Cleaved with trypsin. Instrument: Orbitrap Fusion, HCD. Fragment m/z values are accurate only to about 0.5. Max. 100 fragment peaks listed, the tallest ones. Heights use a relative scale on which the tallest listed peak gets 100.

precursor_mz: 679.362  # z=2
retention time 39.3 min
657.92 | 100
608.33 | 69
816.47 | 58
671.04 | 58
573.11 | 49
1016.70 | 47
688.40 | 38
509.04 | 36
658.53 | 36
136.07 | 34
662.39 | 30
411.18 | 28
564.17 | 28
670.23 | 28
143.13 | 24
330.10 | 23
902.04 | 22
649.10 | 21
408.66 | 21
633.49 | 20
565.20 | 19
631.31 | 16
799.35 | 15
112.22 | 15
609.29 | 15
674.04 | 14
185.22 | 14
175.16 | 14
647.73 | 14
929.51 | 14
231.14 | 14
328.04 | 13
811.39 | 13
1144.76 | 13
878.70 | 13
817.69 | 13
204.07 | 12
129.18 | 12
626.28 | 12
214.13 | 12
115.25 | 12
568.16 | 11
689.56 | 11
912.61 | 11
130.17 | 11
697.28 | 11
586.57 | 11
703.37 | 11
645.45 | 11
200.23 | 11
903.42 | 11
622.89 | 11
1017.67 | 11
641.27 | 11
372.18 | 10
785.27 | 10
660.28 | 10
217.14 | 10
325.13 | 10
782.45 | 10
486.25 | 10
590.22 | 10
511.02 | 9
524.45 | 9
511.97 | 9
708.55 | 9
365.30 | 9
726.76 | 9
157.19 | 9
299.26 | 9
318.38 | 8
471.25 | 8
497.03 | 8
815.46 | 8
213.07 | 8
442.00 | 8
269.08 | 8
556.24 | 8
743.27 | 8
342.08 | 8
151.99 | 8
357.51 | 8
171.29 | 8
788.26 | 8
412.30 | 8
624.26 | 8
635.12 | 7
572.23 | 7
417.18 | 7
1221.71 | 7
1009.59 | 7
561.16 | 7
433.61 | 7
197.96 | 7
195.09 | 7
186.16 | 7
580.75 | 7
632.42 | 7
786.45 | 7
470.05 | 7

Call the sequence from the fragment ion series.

Precursor neutral mass is 1356.709 Da (m/z 679.362, charge state 2+).

Series: y; read from: C-terminus; start: water plus a proton (19.018):
y1 175.16: +156.14 = R
y? 688.40: +513.24 = residues left unassigned
y? 816.47: +128.07 = K/Q
y? 929.51: +113.04 = L/I
y? 1016.70: +87.19 = S
y? 1144.76: +128.06 = K/Q
End of the y ladder to MH+: 212.96 = a gap, perhaps G + R, or N + V

The b ladder begins at 1.007 (a proton) and is read from the N-terminus:
b? 143.13: +142.12 = maybe A + A
b? 214.13: +71.00 = A
b? 342.08: +127.95 = K/Q
b? 785.27: +443.19 = residues left unassigned

Given the precursor mass, the b ion at 785.27 and the y ion at 688.40 break bonds that are 114.95 apart: D
Given the precursor mass, the b ion at 785.27 and the y ion at 175.16 break bonds that are 398.29 apart: residues left unassigned

So far the sequence reads {142.12}A(K/Q)SL(K/Q)D{398.29}R, with masses in place of the unread parts. Any L could be I.

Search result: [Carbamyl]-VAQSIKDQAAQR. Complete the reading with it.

142.12: [Carbamyl]-V, 142.074 by calculation
398.29: QAAQ, 398.191 by calculation
The whole peptide comes to 1356.711 Da, against 1356.709 measured.

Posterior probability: 0.85
Matched peaks: 175.16 y1+ | 688.40 y6+ | 816.47 y7+ | 929.51 y8+ | 1016.70 y9+ | 509.04 y9++ | 1144.76 y10+ | 608.33 y11++ | 143.13 b1+ | 214.13 b2+ | 342.08 b3+ | 785.27 b7+ | 157.19 y1-H2O+ | 556.24 y5-NH3+ | 325.13 b3-NH3+ | 411.18 b4-H2O+ | 524.45 b5-H2O+ | 115.25 a1+ | 573.11 y10++ or y5+ | 689.56 y6+ 13C | 786.45 b7+ 13C | 1017.67 y9+ 13C